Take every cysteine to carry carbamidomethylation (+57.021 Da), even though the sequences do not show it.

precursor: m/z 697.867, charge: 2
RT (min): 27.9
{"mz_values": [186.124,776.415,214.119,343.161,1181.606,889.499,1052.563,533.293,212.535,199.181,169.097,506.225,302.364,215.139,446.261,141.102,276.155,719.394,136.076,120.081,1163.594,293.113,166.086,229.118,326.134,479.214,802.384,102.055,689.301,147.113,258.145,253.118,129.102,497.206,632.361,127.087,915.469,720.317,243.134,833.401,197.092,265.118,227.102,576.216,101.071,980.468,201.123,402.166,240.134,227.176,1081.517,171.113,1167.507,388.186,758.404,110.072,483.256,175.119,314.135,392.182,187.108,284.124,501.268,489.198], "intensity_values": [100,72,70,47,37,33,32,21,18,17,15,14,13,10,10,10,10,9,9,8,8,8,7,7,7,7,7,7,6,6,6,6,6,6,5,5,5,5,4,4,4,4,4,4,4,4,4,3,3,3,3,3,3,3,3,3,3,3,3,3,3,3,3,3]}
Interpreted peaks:
  147.113 y1
  276.155 y2
  446.261 y4
  533.293 y5
  632.361 y6
  719.394 y7
  776.415 y8
  889.499 y9
  1052.563 y10
  1181.606 y11
  214.119 b2
  343.161 b3
  506.225 b4
  129.102 y1-H2O
  258.145 y2-H2O
  758.404 y8-H2O
  1163.594 y11-H2O
  197.092 b2-NH3
  326.134 b3-NH3
  489.198 b4-NH3
  186.124 a2
  169.097 SV-H2O internal
  171.113 IG internal
  187.108 SV internal
  201.123 VE-CO internal
  215.139 IE-CO internal
  229.118 VE internal
  243.134 IE internal
  265.118 EY-CO internal
  293.113 EY internal
  392.182 VEY internal
  102.055 imm. E
  136.076 imm. Y
Top candidate: NVEYIGSVSGIEK
Estimated probability: 90%
Modifications: none; Chemical formula: C61H99N15O22; Theoretical neutral mass: 1393.7089 Da; Intensity explained: 77%; Organism: Legionella pneumophila; Measured neutral mass: 1393.719 Da; Order taken from the database: N1-V2, G10-I11

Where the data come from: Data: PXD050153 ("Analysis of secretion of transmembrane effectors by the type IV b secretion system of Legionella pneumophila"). Species sampled: Legionella pneumophila. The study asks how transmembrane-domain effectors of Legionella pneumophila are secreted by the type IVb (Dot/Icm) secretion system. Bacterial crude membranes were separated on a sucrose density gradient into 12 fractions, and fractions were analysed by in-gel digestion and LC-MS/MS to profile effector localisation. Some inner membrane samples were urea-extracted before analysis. The digestion used trypsin. How were the spectra acquired? On Q Exactive, using HCD.